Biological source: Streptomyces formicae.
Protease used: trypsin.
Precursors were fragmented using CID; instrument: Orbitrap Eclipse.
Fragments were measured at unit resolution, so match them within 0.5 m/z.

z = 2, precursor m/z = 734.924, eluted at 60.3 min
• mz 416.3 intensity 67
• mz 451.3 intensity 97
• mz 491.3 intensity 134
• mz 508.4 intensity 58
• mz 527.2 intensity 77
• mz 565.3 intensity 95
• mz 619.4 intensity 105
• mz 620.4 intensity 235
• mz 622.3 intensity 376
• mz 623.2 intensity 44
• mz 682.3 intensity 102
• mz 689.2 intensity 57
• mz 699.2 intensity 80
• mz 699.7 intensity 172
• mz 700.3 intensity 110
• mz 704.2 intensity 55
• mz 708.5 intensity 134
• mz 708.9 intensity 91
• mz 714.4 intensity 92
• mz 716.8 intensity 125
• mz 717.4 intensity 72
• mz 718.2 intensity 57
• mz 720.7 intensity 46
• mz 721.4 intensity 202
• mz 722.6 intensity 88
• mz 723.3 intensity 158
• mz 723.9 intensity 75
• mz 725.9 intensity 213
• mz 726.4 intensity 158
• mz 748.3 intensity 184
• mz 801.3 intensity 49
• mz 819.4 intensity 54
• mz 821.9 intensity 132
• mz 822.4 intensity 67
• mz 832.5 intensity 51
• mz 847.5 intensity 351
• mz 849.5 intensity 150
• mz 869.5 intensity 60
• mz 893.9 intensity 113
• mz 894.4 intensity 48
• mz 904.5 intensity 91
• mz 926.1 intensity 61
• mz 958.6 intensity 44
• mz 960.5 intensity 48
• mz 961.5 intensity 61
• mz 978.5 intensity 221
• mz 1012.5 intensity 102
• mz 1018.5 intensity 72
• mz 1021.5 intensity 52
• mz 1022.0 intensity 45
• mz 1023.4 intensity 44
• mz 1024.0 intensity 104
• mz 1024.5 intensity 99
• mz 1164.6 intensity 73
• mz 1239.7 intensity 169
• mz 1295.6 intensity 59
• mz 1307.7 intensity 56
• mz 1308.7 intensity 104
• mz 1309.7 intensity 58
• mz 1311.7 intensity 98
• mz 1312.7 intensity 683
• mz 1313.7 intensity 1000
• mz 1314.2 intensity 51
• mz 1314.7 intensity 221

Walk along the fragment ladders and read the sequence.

In neutral form, the 2+ precursor at m/z 734.924 has a mass of 1467.833 Da.

y ions in order from the C-terminus, measured from water plus a proton (19.018):
y1 451.3: +432.3 = K(+304.21)
y2 508.4: +57.1 = G
y3 565.3: +56.9 = G
y4 622.3: +57.0 = G
y5 721.4: +99.1 = V
y6 849.5: +128.1 = Q
y7 978.5: +129.0 = E
Going from the last y ion to the whole peptide (MH+): 490.3 = W with the terminal +304.21

The b ions, taken from the N-terminus, build up from a proton (1.007):
b1 491.3: +490.3 = W with the terminal +304.21
b2 620.4: +129.1 = E
b3 748.3: +127.9 = Q
b4 847.5: +99.2 = V
b5 904.5: +57.0 = G
b? 1018.5: +114.0 = perhaps N, or G + G
Subtracting water and the last b ion from MH+: 432.3 = K(+304.21)

The matching sequence is [TMTpro]-WEQVGGGK[TMTpro], which has a calculated mass of 1467.833 Da.

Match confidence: 99%
Matched peaks: [(451.3, "y1+"), (491.3, "b1+"), (508.4, "y2+"), (565.3, "y3+"), (620.4, "b2+"), (622.3, "y4+"), (623.2, "y4+ isotope"), (721.4, "y5+"), (722.6, "y5+ isotope"), (725.9, "precursor-H2O++"), (748.3, "b3+"), (819.4, "a4+"), (832.5, "y6-NH3+"), (847.5, "b4+"), (849.5, "y6+"), (904.5, "b5+"), (960.5, "y7-H2O+"), (978.5, "y7+"), (1018.5, "b7+")]